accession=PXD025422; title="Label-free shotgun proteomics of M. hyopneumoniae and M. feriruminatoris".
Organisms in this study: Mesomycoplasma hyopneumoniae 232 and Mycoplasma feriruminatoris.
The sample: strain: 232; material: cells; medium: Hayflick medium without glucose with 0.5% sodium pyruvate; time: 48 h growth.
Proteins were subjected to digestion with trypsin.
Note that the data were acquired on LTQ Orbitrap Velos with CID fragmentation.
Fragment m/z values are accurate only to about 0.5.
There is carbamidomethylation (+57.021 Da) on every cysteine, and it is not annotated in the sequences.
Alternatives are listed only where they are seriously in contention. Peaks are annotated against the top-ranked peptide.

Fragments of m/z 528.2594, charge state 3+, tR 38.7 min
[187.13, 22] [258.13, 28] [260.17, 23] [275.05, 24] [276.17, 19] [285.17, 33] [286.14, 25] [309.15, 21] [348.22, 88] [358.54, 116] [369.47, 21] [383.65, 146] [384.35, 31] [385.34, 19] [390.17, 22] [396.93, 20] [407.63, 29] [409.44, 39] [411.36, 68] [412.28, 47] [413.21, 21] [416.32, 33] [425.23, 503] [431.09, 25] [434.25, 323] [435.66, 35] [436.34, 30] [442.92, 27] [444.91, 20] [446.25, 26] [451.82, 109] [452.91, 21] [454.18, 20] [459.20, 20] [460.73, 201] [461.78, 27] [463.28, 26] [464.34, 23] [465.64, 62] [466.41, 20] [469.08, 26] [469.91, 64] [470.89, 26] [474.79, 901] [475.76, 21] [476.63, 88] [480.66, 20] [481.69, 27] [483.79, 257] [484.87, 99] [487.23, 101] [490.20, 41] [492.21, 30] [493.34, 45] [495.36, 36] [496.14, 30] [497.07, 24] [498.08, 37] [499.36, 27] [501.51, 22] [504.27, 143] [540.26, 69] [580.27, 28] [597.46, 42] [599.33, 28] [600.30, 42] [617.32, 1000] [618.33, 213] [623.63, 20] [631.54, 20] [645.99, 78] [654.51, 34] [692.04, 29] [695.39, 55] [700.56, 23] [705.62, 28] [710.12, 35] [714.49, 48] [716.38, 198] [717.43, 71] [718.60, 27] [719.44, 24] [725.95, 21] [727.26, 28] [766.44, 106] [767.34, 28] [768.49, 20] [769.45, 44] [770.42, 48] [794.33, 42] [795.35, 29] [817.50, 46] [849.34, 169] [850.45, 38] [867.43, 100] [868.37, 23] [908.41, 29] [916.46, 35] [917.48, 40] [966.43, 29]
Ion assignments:
- 390.17: y3+ +NEK
- 504.27: y4+ +N
- 617.32: y5+ +L
- 716.38: y6+ +V
- 817.50: y7+ +T
- 580.27: b5+
- 695.39: b6+ +D
- 348.22: b6++
- 766.44: b7+ +A
- 383.65: b7++
- 867.43: b8+ +T
- 434.25: b8++
- 966.43: b9+ +V
- 483.79: b9++
- 487.23: y4-NH3+
- 599.33: y5-H2O+
- 849.34: b8-H2O+
- 425.23: b8-H2O++
- 474.79: b9-H2O++
- 618.33: y5+ isotope
- 717.43: y6+ isotope
- 767.34: b7+ isotope
- 850.45: b8-H2O+ isotope
- 868.37: b8+ isotope
Candidate peptides:
* HHFSADATVLNNEK (0.99)
Mods: none
Matched intensity: 62%
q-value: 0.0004
Protein match: nicotinate phosphoribosyltransferase (mhp408, Q600P7)
Organism: Mesomycoplasma hyopneumoniae
Neutral mass: 1581.756 Da
Stretches of unproven order: H1-A5, N12-K14